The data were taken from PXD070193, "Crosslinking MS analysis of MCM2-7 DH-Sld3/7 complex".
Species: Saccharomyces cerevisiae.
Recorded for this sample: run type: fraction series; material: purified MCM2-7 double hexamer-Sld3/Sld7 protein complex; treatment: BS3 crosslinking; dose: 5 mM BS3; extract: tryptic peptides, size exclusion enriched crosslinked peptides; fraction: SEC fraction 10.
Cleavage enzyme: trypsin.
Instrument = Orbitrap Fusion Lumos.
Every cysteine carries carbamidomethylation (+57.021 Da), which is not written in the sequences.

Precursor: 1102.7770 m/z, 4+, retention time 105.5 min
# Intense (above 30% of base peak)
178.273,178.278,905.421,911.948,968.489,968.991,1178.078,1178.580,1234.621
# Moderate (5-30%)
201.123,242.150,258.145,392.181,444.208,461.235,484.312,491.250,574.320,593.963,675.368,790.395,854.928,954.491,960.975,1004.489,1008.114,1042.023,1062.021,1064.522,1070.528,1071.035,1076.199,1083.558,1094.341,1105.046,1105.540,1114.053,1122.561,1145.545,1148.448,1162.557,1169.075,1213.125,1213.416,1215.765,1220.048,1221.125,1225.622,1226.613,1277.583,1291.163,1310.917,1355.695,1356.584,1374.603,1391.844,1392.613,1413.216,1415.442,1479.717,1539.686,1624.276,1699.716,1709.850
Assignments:
y4 461.235
y5 574.320
y6 675.368
y8 905.421
y9 1004.489
y10 1105.540
y11 1162.557
y12 1277.583
y13 1392.613
y14 1539.686
y15 1699.716
b3 392.181
b4 491.250
b7 790.395
b9 1083.558
b14^2 854.928
b15^2 911.948
b16^2 968.489
b17^2 1042.023
b18^2 1070.528
b19^2 1114.053
b20^2 1178.078
b21^2 1234.621
b22^2 1291.163
y2-17 258.145
y4-17 444.208
y13-18 1374.603
b18-17^2 1062.021
b19-18^2 1105.046
b20-18^2 1169.075
b21-18^2 1225.622
a2 201.123
internal-QI 242.150
b16^2 M+1 968.991
b18^2 M+1 1071.035
b20^2 M+1 1178.580
Likeliest peptide: DIYVLDAHRPWNLDNIFGSQIIQCFDDGTVDDTLGEQK [very strong, 99%]
Molecular formula: C194H291N51O65S
Calculated mass: 4407.0754 Da
Error: +0.8 ppm
Explained intensity: 66%
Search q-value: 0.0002
Precursor neutral mass: 4407.079 Da
Residues the ladder does not order: D1-Y3, L5-A7, H8-R9, P10-D14, G35-K38